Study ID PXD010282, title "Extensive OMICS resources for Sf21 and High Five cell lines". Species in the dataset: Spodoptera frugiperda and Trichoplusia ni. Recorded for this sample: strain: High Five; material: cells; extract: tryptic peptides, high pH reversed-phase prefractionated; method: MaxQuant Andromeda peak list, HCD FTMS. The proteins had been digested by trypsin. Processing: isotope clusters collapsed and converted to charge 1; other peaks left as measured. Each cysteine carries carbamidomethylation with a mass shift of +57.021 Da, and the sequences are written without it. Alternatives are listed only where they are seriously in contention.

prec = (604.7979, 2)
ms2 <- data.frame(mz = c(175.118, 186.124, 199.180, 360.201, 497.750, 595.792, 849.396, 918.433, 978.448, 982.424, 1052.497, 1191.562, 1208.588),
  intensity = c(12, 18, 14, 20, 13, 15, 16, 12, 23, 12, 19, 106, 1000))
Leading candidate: NVEELIEQGR + a sodium ion in place of a proton (+21.982 Da) (site open) - doubtful, 35%
Peak assignments: 1208.588 -> precursor, 978.448 -> y8-NH3, 360.201 -> y3, 186.124 -> a2, 849.396 -> b7, 595.792 -> precursor-H2O^2, 175.118 -> y1